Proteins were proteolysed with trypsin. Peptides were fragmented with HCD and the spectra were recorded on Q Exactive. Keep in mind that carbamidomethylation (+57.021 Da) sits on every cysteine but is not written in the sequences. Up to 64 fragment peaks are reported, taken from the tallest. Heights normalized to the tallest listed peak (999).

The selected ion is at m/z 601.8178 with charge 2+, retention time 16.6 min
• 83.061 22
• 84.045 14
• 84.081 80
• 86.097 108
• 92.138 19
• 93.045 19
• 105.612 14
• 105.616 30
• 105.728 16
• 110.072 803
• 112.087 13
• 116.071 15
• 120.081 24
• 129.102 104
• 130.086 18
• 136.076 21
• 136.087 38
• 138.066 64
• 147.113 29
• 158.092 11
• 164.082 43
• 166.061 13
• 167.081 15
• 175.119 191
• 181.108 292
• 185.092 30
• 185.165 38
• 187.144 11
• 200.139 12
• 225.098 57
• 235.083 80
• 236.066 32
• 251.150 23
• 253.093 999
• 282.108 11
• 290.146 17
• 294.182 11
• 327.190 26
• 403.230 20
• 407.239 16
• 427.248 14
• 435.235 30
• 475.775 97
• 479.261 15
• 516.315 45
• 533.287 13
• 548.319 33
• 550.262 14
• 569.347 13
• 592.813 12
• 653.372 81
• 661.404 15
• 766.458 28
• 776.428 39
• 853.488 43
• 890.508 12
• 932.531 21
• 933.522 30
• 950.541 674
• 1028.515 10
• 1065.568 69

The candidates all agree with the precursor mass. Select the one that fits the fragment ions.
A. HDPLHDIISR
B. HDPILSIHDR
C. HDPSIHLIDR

C. Series b and y, matched ions: 9 for A, 11 for B and 16 for C.

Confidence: 99%
Annotation: 86.10 (immonium L/I) | 110.07 (immonium H) | 112.09 (immonium R-NH3) | 158.09 (y1-NH3) | 167.08 (int. PS-H2O) | 175.12 (y1) | 185.09 (int. PS) | 225.10 (a2) | 235.08 (b2-H2O) | 251.15 (int. IH) | 253.09 (b2) | 290.15 (y2) | 327.19 (y5²⁺) | 403.23 (y3) | 427.25 (y7²⁺) | 435.24 (int. PSIH) | 475.78 (y8²⁺) | 479.26 (int. HLID) | 516.32 (y4) | 533.29 (y9²⁺) | 548.32 (int. PSIHL) | 550.26 (b5) | 592.81 (precursor-H2O²⁺) | 653.37 (y5) | 661.40 (int. PSIHLI) | 766.46 (y6) | 853.49 (y7) | 932.53 (y8-H2O) | 933.52 (y8-NH3) | 950.54 (y8) | 1028.52 (b9) | 1065.57 (y9)